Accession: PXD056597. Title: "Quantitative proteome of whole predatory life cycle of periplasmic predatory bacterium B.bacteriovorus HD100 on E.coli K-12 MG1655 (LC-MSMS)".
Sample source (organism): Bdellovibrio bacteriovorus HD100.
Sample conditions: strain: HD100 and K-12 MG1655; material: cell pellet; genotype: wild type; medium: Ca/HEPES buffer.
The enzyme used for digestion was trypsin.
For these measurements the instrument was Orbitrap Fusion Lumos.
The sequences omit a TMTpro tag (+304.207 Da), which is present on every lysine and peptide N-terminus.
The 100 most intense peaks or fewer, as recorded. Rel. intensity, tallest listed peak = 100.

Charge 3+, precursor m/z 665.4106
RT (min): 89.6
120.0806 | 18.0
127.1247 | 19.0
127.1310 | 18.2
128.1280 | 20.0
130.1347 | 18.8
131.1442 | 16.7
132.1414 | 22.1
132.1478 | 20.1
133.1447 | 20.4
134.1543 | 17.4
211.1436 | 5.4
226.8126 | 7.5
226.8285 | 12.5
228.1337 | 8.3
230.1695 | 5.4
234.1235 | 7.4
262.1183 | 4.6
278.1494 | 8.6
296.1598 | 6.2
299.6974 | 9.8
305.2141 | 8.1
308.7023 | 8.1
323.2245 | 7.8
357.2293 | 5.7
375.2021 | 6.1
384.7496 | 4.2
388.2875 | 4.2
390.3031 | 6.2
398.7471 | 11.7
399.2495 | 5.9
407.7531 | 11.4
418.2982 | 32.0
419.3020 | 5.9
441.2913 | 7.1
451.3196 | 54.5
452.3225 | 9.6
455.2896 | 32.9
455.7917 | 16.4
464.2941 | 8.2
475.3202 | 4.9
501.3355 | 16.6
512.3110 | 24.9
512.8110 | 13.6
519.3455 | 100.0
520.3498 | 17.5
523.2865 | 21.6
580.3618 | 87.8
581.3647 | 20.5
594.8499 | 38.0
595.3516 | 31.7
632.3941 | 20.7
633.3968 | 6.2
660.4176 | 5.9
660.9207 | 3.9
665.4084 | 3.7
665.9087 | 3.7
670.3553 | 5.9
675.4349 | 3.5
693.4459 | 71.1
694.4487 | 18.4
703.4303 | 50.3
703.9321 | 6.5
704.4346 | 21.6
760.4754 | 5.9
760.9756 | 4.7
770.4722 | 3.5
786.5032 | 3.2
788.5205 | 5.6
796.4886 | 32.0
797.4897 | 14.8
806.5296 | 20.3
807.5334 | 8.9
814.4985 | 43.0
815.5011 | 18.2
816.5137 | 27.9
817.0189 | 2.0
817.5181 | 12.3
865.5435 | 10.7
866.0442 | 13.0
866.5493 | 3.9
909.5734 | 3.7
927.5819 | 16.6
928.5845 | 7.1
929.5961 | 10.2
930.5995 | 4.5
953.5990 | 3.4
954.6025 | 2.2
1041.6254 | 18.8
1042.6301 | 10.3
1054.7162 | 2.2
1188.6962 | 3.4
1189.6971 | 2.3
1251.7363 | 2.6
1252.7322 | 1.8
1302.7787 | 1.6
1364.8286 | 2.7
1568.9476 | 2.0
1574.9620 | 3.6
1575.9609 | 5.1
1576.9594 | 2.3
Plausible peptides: {"ITPPTLNFLIEK": 0.99}
Modifications: only the fixed ones
Monoisotopic mass: 1993.2109 Da
Mass error: -0.5 ppm
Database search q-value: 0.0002
Taxon: Bdellovibrio bacteriovorus
Neutral mass: 1993.210 Da
Fragment ions: 451.3196 y1 +K, 580.3618 y2 +E, 693.4459 y3 +I, 806.5296 y4 +L, 953.5990 y5 +F, 418.2982 b1 +I, 519.3455 b2 +T, 814.4985 b5 +PPT, 927.5819 b6 +L, 1041.6254 b7 +N, 1188.6962 b8 +F, 675.4349 y3-H2O, 788.5205 y4-H2O, 501.3355 b2-H2O, 796.4886 b5-H2O, 909.5734 b6-H2O, 390.3031 a1, 786.5032 a5, 665.4084 precursor^3, 228.1337 internal LN, 234.1235 internal NF-CO, 262.1183 internal NF, 278.1494 internal TPP-H2O, 296.1598 internal TPP, 375.2021 internal LNF, 523.2865 internal PPTLN, 670.3553 internal PPTLNF, 120.0806 F immonium, 305.2141 tag ion, 127.1247 reporter, 127.1310 reporter, 128.1280 reporter, 130.1347 reporter, 131.1442 reporter, 132.1414 reporter, 132.1478 reporter, 133.1447 reporter, 134.1543 reporter, 419.3020 b1 iso1, 452.3225 y1 iso1, 520.3498 b2 iso1, 581.3647 y2 iso1, 694.4487 y3 iso1, 797.4897 b5-H2O iso1, 807.5334 y4 iso1, 815.5011 b5 iso1, 928.5845 b6 iso1, 954.6025 y5 iso1, 1042.6301 b7 iso1, 1189.6971 b8 iso1